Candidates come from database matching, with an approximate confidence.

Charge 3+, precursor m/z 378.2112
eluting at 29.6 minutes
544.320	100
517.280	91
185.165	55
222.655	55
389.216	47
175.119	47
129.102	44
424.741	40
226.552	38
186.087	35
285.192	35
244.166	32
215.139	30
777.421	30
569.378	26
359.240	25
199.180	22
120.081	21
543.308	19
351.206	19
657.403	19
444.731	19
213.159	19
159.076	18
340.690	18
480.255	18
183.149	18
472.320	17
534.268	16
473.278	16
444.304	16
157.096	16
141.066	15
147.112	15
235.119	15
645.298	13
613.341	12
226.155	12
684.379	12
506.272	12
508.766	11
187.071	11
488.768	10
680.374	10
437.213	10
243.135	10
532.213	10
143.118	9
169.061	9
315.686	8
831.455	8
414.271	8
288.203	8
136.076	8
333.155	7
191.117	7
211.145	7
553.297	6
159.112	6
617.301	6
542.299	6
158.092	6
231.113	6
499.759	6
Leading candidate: VGQFAADIRR, probability 99%
PTMs: none
Elemental formula: C49H81N17O14
Theoretical neutral mass: 1131.6149 Da
Share of listed intensity explained: 34%
Bonds covered: 7 of 9
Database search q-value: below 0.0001
Order taken from the database: A6-D7, I8-R9
Labelled peaks: imm F = 120.081, a2 = 129.102, b2 = 157.096, y1-17 = 158.092, y1 = 175.119, y3(2+) = 222.655, y5(2+) = 315.686, int(GQF) = 333.155, y6(2+) = 351.206, y7(2+) = 424.741, y3 = 444.304, y8-17(2+) = 480.255, y8(2+) = 488.768, y9-17(2+) = 508.766, y9(2+) = 517.280, y4-17 = 542.299, y5-17 = 613.341, y6-17 = 684.379, y7-17 = 831.455

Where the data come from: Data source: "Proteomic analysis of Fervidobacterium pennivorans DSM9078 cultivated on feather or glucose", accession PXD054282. In terms of species, the sample is from Fervidobacterium pennivorans DSM 9078. Recorded for this sample: strain: DSM 9078; genome: CP003260. Digestion of the proteins employed trypsin. MS instrument: Orbitrap Exploris 480.